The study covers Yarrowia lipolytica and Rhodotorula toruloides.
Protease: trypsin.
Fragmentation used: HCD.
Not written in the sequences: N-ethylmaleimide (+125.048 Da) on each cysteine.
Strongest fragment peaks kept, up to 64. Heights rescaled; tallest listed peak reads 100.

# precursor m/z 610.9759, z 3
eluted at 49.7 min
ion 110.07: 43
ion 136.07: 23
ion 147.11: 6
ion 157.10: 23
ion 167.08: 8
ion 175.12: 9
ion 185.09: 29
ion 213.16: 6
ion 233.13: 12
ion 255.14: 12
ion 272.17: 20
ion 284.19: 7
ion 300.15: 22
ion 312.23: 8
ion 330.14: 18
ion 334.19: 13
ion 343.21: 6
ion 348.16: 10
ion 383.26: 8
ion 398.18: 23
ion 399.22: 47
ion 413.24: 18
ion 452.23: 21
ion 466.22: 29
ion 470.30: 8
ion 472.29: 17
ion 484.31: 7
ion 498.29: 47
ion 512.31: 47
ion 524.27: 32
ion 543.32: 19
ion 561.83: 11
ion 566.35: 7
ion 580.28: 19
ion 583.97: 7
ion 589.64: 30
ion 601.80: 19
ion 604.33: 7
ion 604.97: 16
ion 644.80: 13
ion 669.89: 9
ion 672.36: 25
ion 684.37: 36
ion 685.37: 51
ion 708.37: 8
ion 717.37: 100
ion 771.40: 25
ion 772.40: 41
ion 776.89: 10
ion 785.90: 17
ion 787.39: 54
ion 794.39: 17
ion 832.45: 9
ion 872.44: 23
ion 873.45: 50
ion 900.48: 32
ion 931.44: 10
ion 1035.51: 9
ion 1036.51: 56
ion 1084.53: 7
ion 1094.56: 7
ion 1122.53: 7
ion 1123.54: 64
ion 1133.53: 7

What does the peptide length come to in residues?
16 residues.

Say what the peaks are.
175.12 -> y1 +R, 272.17 -> y2 +P, 343.21 -> y3 +A, 543.32 -> y5 +SI, 672.36 -> y6 +E, 787.39 -> y7 +D, 900.48 -> y8 +L, 1094.56 -> y10 +GH, 604.33 -> y11++ +L, 717.37 -> y13++ +PE, 785.90 -> y14++ +H, 524.27 -> y14+++, 398.18 -> b3 +M[+15.9949]LH, 794.39 -> b7, 931.44 -> b8 +H, 466.22 -> b8++, 580.28 -> b10++ +LD, 644.80 -> b11++ +E, 255.14 -> y2-NH3, 708.37 -> y13-H2O++, 776.89 -> y14-H2O++, 334.19 -> b3-CH4SO, 233.13 -> a2, 589.64 -> precursor-CH4SO+++, 604.97 -> precursor-H2O+++, 300.15 -> int. ELG, 110.07 -> immonium H

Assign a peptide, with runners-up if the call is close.
  M[+15.9949]LHPELGHLDESIAPR (99%)